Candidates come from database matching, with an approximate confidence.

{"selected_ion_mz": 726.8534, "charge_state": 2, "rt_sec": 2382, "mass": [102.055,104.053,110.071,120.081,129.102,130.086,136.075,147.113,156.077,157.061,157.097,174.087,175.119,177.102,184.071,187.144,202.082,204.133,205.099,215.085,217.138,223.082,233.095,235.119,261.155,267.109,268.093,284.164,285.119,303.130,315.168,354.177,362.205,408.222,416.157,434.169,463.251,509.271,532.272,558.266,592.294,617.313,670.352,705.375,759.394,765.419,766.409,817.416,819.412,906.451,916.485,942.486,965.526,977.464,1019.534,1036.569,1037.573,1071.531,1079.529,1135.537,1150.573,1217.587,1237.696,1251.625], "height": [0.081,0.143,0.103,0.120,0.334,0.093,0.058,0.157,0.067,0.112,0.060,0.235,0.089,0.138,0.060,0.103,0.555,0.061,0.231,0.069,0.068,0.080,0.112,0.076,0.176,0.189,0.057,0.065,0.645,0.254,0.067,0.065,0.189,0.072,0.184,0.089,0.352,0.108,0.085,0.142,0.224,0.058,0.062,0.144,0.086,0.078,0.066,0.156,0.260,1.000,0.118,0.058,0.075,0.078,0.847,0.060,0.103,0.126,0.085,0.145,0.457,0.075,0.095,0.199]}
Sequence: NSTMLSNLETTNK
Conf.: confident, 99%
Chemical formula: C58H101N17O24S | Calculated monoisotopic mass: 1451.6926 Da | Error: -0.2 ppm | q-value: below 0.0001 | Order not shown by the fragments: N1-S2
Matched peaks: [(102.055, "Imm-E"), (104.053, "Imm-M"), (129.102, "y1-H2O"), (130.086, "y1-NH3"), (147.113, "y1"), (174.087, "a2"), (184.071, "b2-H2O"), (202.082, "b2"), (205.099, "int TM-CO"), (215.085, "int TM-H2O"), (233.095, "int TM"), (261.155, "y2"), (285.119, "b3-H2O"), (303.130, "b3"), (315.168, "int LSN"), (362.205, "y3"), (416.157, "b4-H2O"), (434.169, "b4"), (463.251, "y4"), (592.294, "y5"), (617.313, "y11-H2O 2+"), (705.375, "y6"), (819.412, "y7"), (906.451, "y8"), (1019.534, "y9"), (1150.573, "y10"), (1251.625, "y11")]

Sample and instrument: Species sampled: Maribacter sp. MAR_2009_72. Experimental condition: strain: MAR_2009_72 (DSM 29384); material: cells; medium: HaHa_100V with 0.3 g/L casamino acids; treatment: galactose; dose: 2 g/L; time: harvest at OD600 0.25. The protein sample was treated with trypsin for digestion. Spectra were recorded on Q Exactive HF using HCD fragmentation.